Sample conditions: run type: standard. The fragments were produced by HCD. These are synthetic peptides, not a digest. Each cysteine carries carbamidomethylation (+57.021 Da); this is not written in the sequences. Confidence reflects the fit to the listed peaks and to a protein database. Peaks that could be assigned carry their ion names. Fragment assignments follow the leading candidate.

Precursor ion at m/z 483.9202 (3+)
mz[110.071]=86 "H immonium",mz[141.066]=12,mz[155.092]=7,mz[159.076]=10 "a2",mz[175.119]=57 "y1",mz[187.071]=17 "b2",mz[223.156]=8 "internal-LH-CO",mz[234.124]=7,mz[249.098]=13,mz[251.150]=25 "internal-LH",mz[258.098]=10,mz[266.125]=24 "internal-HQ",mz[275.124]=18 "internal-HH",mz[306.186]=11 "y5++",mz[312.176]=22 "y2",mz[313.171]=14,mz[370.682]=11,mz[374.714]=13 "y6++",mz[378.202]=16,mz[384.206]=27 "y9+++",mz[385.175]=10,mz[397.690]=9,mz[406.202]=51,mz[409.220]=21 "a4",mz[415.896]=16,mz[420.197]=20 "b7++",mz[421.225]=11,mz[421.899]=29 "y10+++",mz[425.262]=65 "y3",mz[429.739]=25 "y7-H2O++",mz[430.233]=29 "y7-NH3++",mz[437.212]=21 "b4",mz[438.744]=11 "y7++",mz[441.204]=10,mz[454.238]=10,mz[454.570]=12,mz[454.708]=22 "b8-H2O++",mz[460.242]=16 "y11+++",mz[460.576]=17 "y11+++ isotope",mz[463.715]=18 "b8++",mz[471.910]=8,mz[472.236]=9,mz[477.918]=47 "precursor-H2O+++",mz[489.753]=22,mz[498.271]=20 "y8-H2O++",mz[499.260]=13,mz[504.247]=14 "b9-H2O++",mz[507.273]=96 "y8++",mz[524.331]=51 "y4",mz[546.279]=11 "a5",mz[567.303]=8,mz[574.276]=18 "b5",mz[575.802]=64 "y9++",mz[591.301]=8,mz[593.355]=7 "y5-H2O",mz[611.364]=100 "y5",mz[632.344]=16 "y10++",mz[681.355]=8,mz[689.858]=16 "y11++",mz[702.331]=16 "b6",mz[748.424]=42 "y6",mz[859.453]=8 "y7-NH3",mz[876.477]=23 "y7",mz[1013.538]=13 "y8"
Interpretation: ADLHHQHSVLHR - very strong
Mods: none | Precursor mass error: +0.2 ppm | Measured neutral mass: 1448.739 Da | Stretches of unproven order: none